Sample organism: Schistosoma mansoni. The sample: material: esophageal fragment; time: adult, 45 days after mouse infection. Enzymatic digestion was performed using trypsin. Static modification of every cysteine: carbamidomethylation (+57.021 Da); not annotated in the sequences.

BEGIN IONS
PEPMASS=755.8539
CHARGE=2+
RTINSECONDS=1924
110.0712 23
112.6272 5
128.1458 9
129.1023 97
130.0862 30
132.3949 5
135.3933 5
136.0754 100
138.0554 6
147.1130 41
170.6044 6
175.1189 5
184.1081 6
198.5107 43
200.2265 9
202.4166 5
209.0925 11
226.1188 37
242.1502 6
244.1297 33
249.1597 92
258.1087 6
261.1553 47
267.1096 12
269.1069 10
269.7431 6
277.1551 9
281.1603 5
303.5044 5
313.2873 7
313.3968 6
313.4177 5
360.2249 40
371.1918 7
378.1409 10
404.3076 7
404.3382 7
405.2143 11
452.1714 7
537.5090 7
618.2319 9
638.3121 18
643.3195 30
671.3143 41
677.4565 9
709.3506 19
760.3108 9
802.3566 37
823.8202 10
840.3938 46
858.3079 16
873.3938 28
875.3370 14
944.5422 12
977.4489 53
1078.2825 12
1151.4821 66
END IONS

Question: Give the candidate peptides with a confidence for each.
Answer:
1. YIQEHMAYDVNK (99%)

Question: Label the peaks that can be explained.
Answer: 147.1130 y(1), 261.1553 y(2), 360.2249 y(3), 638.3121 y(5), 709.3506 y(6), 840.3938 y(7), 977.4489 y(8), 277.1551 b(2), 405.2143 b(3), 671.3143 b(5), 802.3566 b(6), 873.3938 b(7), 1151.4821 b(9), 129.1023 y(1)-H2O, 130.0862 y(1)-NH3, 244.1297 y(2)-NH3, 249.1597 a(2), 643.3195 a(5), 242.1502 internal IQ, 258.1087 internal QE, 267.1096 internal EH, 269.1069 internal HM, 371.1918 internal IQE, 110.0712 immonium H, 136.0754 immonium Y

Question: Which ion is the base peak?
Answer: Peak at m/z 136.0754, assigned immonium Y: the immonium ion of tyrosine.

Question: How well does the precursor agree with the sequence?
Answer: The deviation from the calculated m/z of 755.8534 is +0.7 ppm.

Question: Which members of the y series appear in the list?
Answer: y1, y2, y3, y5, y6, y7 and y8.

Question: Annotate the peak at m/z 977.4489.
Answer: What appears at m/z 977.4489 is y(8), namely the last 8 residues (HMAYDVNK), charge 1+.